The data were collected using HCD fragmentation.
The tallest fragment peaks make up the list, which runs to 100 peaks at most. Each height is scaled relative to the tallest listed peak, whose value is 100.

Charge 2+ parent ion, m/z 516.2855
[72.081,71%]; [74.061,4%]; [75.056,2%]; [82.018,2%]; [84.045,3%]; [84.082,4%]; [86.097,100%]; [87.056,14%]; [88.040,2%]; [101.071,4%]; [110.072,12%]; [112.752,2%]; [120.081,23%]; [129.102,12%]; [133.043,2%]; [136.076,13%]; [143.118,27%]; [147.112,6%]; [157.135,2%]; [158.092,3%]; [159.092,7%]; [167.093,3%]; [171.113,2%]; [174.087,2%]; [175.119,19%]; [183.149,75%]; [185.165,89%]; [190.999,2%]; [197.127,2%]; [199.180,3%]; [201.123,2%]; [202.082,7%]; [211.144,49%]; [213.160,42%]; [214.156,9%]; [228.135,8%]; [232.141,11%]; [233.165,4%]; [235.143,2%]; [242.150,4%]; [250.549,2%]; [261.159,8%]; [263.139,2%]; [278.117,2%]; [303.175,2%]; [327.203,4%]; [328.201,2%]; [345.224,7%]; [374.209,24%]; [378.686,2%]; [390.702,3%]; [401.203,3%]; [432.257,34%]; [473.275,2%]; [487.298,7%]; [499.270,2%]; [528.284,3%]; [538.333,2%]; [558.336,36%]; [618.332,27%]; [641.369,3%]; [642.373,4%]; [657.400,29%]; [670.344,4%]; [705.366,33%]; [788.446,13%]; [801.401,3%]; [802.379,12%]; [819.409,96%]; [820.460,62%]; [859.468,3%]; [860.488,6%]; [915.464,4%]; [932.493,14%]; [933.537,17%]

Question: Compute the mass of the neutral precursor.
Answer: Multiplying (m/z − 1.00728) by 2 gives a neutral mass of 1030.556 Da.

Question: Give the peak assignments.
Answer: 175.119 = y1 +R; 232.141 = y2 +G; 345.224 = y3 +I; 432.257 = y4 +S; 618.332 = y5 +W; 705.366 = y6 +S; 819.409 = y7 +N; 932.493 = y8 +L; 213.160 = b2 +VL; 327.203 = b3 +N; 158.092 = y1-NH3; 328.201 = y3-NH3; 801.401 = y7-H2O; 802.379 = y7-NH3; 401.203 = y7-H2O^2; 915.464 = y8-NH3; 185.165 = a2; 143.118 = IG-CO internal; 171.113 = IG internal; 174.087 = NS-CO internal; 201.123 = SI internal; 202.082 = NS internal; 228.135 = LN internal; 72.081 = imm. V; 86.097 = imm. L/I; 87.056 = imm. N; 159.092 = imm. W

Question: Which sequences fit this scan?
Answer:
* VLNSWSIGR (confident, 99%)

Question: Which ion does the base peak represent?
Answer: That peak, m/z 86.097, is imm. L/I: the immonium ion of leucine or isoleucine.

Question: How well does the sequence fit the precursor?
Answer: The deviation from the calculated m/z of 516.2853 is +0.5 ppm.